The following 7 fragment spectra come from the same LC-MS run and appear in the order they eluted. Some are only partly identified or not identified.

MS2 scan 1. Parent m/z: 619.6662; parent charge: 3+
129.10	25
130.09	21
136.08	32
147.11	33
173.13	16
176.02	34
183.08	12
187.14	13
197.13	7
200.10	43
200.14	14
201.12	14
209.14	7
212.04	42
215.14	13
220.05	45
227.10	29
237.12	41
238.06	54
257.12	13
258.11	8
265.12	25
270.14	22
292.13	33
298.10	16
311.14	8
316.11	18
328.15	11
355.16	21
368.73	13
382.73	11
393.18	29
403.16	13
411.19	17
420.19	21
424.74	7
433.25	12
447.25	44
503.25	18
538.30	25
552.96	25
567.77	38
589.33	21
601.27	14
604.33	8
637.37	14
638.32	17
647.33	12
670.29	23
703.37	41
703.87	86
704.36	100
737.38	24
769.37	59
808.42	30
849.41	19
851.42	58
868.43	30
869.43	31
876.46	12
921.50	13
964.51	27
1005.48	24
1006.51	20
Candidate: LTHQK(carb)LELFDNQSIK (uncertain); (carb)-LTHQKLELFDNQSIK (outside chance)
Ion assignments (first sequence):
ion	m/z
y6	704.36
y7	851.42
b7++	447.25
y1	147.11
y8	964.51
y1-H2O	129.10
y1-NH3	130.09
y5	589.33
a2	187.14
b2	215.14
b7-NH3	876.46
b6++	382.73
b2-H2O	197.13

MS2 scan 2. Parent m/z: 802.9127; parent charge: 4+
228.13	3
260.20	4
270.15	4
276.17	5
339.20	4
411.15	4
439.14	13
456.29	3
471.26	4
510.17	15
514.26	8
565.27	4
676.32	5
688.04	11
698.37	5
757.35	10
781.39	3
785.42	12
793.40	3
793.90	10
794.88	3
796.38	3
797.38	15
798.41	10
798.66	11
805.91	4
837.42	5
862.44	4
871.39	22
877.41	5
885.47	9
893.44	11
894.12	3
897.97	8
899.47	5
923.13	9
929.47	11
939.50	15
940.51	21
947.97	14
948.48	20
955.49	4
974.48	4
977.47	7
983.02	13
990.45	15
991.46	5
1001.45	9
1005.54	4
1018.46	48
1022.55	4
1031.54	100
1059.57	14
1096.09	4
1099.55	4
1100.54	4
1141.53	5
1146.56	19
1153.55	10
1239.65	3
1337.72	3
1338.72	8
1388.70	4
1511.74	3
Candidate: IREDNENFKPGLAIVQIGDREDSTSYIK selected as M+1 (probable)
Ion assignments:
ion	m/z
y19++	1031.54
b8	1018.46
b7	871.39
b9	1146.56
y14-NH3++	797.38
y18++	983.02
y19+++	688.04
prec-NH3++++ M+1	798.66
prec-NH3++++	798.41
b6	757.35
b8-NH3	1001.45
y16++	897.97
b4	514.26
internal-FK	276.17
y6	698.37
b22+++	837.42
y14++	805.91
y15++	862.44
y2	260.20
b9-NH3++	565.27
y19-H2O++	1022.55
internal-PGLA	339.20
y7-NH3	796.38
y13	1511.74
internal-VQ	228.13

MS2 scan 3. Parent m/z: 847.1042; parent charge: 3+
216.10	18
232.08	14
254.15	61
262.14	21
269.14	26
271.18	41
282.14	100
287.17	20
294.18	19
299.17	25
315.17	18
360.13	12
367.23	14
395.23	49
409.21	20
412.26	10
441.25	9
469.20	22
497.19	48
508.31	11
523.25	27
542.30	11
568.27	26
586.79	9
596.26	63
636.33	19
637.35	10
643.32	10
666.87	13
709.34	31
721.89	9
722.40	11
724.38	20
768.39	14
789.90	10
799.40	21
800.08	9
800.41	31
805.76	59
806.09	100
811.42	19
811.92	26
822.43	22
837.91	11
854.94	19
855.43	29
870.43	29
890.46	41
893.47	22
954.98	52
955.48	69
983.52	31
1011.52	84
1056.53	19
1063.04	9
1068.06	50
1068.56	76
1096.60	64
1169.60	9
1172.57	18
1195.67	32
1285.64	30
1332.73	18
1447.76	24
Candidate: TGGVVTSSTGIMPQLSVIKYDC(cam)PK selected as M+1 (favoured)
Ion assignments:
ion	m/z
b21++ M+1	1068.56
b21++	1068.06
y12	1447.76
a4	287.17
y12++	724.38
b4	315.17
b3	216.10
y13++	789.90
y19++	1063.04

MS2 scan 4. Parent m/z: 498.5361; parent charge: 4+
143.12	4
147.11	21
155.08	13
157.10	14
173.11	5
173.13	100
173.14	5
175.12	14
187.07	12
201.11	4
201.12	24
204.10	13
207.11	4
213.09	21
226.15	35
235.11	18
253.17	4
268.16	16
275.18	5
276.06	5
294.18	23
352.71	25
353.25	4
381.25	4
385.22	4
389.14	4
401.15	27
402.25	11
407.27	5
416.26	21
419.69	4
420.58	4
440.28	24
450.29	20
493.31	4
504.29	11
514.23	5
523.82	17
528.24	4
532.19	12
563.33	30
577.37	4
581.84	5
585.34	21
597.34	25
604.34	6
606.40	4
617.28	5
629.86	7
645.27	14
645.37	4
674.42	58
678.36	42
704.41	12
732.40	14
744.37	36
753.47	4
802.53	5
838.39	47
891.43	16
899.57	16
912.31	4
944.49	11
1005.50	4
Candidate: SLIRDFPDFPKPGIIFK selected as M+1 (secure)
Ion assignments:
ion	m/z
a2	173.13
y6	674.42
y15+++	597.34
b2	201.12
y2	294.18
b5	585.34
y1	147.11
y8++	450.29
y9++	523.82
internal-PGI	268.16
y8	899.57
b6	732.40
a6	704.41
b8	944.49
y11++	629.86
y7	802.53
y3	407.27
internal-PKPGII	606.40
internal-PGII	381.25
internal-PKPGI	493.31
internal-IRD	385.22
y5	577.37

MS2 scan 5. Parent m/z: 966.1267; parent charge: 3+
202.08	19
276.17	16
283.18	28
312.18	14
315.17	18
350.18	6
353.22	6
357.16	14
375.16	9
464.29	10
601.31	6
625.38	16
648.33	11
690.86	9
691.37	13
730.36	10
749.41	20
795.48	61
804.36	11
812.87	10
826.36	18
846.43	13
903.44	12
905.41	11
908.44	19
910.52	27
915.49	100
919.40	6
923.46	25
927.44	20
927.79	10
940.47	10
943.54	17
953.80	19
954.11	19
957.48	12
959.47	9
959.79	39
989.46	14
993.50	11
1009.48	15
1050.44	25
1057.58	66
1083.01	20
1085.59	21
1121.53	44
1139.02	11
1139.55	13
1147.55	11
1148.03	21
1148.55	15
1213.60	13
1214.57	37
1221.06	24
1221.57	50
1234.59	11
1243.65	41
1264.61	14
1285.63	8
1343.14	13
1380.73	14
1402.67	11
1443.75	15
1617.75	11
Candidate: NGPGKFEFGDTSYNHWFDGLSLLHR selected as M+2 (secure)
Ion assignments:
ion	m/z
y9	1057.58
y7	795.48
y20++ M+1	1221.57
y10	1243.65
prec-NH3+++	959.79
internal-PGK	283.18
y8	910.52
y15++	923.46
b18++	1050.44
y20++	1221.06
y18++	1083.01
y23+++	908.44
b15++	826.36
y5	625.38
y17++	1009.48
y11	1380.73
y2	312.18
y19++	1147.55
y19-NH3++	1139.02
b7	730.36
prec-H2O+++	959.47
y11++	690.86
b16++	919.40
b6	601.31

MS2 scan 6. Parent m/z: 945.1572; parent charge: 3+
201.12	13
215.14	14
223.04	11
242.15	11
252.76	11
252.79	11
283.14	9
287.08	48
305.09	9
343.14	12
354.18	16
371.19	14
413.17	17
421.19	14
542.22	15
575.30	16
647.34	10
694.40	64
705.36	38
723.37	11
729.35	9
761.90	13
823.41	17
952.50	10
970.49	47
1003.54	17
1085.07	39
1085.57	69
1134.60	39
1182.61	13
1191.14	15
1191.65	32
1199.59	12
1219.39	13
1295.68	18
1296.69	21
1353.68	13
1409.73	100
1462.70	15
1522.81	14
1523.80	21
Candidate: GSC(cam)FLVYLEQLLGGPEVFEPFFRK selected as M+1 (probable)
Ion assignments:
ion	m/z
y12	1409.73
y18++ M+1	1085.57
y5	694.40
b3-H2O	287.08
y19++	1134.60
y18++	1085.07
y12++	705.36
y10 M+1	1296.69
y10	1295.68
y17++	1003.54
y20++	1191.14
y13	1522.81
internal-LEQ	371.19
internal-C(cam)FL	421.19
y13++	761.90
internal-QL	242.15
y7-H2O	952.50
b3	305.09

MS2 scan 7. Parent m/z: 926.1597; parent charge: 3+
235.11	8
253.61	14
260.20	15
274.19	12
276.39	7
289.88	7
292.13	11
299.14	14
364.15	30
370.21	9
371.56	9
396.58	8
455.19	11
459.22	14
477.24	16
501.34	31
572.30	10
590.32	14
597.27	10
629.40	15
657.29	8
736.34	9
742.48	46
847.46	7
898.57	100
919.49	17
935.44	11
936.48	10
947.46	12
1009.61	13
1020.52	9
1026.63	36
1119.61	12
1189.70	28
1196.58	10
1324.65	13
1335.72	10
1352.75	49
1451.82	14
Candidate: EYALLGNYDTALVYYQGVLQQILK selected as M+1 (secure)
Ion assignments:
ion	m/z
y8	898.57
y11	1352.75
y6	742.48
y9	1026.63
y4	501.34
b3	364.15
y10	1189.70
b4	477.24
y2	260.20
y5	629.40
y12	1451.82
b5	590.32
b4-H2O	459.22
b12	1324.65
y9-NH3	1009.61
internal-YQ	292.13
internal-YYQ	455.19
b5-H2O	572.30
y11-NH3	1335.72
internal-LQQ	370.21
internal-YA	235.11

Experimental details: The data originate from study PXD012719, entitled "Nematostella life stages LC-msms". Biological source: Nematostella vectensis. Protein cleavage by trypsin. Instrument used: Q Exactive. Fragmentation used: HCD.